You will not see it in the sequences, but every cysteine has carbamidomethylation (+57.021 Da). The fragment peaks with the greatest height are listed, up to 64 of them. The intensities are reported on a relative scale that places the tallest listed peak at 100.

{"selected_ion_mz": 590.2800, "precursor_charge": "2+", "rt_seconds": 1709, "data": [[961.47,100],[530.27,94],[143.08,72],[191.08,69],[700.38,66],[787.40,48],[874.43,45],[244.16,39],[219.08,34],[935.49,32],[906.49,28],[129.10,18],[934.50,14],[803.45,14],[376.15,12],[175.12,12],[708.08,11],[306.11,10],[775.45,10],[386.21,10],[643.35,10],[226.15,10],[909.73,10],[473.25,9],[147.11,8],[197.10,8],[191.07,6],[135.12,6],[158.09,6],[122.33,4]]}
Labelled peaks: y1 (175.12), y3 (386.21), y4 (473.25), y5 (530.27), y6 (643.35), y7 (700.38), y8 (787.40), y9 (874.43), y10 (961.47), b2 (219.08), b3 (306.11), y1-NH3 (158.09), a2 (191.08)
Plausible peptides:
1. SMSSSGLGSPNR: probable
Modified residues: none
Theoretical neutral mass: 1178.5350 Da
Precursor mass error: +8.9 ppm
Explained intensity: 63%
Protein's organism: Homo sapiens
Measured neutral mass: 1178.545 Da

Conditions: Source organism: Homo sapiens. Peptide fragmentation: HCD.